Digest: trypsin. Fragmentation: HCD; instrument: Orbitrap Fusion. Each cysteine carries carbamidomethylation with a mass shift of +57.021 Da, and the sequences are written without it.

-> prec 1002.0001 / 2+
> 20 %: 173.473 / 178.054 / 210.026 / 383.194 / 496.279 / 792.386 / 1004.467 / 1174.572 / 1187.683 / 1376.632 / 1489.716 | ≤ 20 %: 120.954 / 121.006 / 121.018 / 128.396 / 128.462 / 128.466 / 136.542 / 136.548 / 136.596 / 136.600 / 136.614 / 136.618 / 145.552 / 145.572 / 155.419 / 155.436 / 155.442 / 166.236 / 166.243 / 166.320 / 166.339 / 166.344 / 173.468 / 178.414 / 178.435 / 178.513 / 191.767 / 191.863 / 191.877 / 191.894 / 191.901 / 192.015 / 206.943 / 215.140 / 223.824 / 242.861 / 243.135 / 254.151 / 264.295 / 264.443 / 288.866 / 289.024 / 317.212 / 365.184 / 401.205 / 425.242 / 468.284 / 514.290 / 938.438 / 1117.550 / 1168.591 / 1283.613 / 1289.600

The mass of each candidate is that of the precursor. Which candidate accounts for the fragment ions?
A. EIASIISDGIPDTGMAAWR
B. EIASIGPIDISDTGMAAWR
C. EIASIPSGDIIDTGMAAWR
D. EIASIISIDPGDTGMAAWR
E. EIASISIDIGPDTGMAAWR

A, sequence EIASIISDGIPDTGMAAWR. Matched b and y ions: 10 for A, 5 for B, 5 for C, 7 for D and 8 for E.

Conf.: 0.99
Assignments: 215.14 is a2+, 243.14 is b2+, 383.19 is b4-H2O+, 401.21 is b4+, 496.28 is b5-H2O+, 514.29 is b5+, 792.39 is y7+, 1004.47 is y9+, 1117.55 is y10+, 1174.57 is y11+, 1289.60 is y12+, 1376.63 is y13+, 1489.72 is y14+